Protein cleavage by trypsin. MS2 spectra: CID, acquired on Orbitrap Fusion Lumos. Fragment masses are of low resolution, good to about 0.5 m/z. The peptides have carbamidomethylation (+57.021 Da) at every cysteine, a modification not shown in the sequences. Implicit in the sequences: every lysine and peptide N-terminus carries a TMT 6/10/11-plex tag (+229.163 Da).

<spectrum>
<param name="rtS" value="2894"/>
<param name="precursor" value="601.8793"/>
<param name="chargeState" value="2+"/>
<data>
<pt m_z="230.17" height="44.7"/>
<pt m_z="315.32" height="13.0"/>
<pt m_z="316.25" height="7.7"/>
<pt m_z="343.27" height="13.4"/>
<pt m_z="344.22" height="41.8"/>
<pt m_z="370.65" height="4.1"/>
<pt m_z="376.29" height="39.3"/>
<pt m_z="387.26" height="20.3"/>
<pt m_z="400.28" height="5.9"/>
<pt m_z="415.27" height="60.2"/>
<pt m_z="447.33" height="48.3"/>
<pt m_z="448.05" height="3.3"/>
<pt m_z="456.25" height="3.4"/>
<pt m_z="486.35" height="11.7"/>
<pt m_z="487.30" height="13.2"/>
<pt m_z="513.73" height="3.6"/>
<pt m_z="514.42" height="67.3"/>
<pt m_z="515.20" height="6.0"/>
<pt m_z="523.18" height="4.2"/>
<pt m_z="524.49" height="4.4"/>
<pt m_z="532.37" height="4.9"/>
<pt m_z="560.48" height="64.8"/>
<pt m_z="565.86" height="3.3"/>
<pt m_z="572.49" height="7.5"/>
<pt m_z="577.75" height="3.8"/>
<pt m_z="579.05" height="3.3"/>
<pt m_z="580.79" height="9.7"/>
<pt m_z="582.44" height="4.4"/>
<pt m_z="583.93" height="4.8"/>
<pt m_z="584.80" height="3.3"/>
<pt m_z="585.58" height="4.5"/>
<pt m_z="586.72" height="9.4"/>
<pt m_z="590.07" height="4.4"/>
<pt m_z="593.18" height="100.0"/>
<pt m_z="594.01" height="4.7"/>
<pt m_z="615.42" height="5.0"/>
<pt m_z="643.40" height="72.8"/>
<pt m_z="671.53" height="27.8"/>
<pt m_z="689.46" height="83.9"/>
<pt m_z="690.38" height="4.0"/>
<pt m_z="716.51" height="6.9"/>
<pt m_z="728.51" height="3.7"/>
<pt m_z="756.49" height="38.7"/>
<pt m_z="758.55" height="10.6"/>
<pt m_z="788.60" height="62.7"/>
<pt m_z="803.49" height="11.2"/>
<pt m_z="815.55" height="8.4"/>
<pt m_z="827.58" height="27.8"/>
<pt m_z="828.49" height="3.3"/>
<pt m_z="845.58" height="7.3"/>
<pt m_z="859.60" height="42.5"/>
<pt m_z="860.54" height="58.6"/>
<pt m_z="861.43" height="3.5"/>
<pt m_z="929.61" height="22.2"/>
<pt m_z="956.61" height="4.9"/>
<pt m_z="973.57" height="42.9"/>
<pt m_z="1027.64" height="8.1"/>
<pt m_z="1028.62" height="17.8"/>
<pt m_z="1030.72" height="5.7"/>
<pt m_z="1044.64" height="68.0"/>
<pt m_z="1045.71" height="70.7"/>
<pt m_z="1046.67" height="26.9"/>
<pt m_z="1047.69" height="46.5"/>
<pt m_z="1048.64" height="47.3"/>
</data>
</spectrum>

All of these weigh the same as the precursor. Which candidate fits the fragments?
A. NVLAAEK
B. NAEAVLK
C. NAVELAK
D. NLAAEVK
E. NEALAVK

NAVELAK (C).

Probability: 99%
Peak assignments:
* 376.29 = y1
* 447.33 = y2
* 560.48 = y3
* 689.46 = y4
* 788.60 = y5
* 859.60 = y6
* 344.22 = b1
* 415.27 = b2
* 514.42 = b3
* 643.40 = b4
* 756.49 = b5
* 827.58 = b6
* 671.53 = y4-H2O
* 387.26 = a2
* 486.35 = a3
* 615.42 = a4
* 728.51 = a5
* 593.18 = p-H2O²⁺
* 690.38 = y4 iso1
* 828.49 = b6 iso1